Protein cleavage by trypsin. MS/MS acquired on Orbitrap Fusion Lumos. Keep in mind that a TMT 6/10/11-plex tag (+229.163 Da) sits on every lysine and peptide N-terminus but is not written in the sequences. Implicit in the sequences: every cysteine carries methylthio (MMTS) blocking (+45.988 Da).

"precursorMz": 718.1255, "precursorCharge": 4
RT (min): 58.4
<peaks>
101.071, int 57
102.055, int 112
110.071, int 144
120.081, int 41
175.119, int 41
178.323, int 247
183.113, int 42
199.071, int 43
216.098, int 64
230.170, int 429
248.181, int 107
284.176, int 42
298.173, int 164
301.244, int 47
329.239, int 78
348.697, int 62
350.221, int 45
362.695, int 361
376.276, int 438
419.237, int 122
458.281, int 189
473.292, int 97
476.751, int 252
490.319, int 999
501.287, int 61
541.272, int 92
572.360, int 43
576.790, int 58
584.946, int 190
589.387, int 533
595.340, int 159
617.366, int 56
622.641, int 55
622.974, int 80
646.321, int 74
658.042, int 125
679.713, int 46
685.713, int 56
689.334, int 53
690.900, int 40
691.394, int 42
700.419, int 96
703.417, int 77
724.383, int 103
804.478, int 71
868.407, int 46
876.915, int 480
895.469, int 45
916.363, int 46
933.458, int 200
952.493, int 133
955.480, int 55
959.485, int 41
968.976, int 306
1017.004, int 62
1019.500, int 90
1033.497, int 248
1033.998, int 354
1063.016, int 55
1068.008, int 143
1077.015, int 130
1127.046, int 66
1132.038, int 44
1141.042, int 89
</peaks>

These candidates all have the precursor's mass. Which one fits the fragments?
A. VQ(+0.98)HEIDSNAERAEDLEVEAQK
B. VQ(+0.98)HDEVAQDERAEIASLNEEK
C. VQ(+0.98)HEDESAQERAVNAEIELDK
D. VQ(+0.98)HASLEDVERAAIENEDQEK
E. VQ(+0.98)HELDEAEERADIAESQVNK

Answer: E
Looking at matched b and y ions, we get 13 for A, 5 for B, 7 for C, 5 for D and 27 for E.

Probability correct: 0.99
Fragment assignments: 376.276 y1, 490.319 y2, 589.387 y3, 804.478 y5, 959.485 y15 2+, 1017.004 y16 2+, 329.239 b1, 458.281 b2, 595.340 b3, 298.173 b3 2+, 724.383 b4, 362.695 b4 2+, 419.237 b5 2+, 952.493 b6, 476.751 b6 2+, 541.272 b7 2+, 576.790 b8 2+, 876.915 b13 2+, 584.946 b13 3+, 933.458 b14 2+, 622.641 b14 3+, 968.976 b15 2+, 646.321 b15 3+, 1033.497 b16 2+, 689.334 b16 3+, 1077.015 b17 2+, 1141.042 b18 2+, 473.292 y2-NH3, 572.360 y3-NH3, 700.419 y4-NH3, 868.407 b13-NH3 2+, 1068.008 b17-H2O 2+, 1132.038 b18-H2O 2+, 301.244 a1, 216.098 internal-SQ, 101.071 imm Q, 102.055 imm E, 110.071 imm H, 230.170 cleaved tag, 622.974 b14 3+ M+1, 1033.998 b16 2+ M+1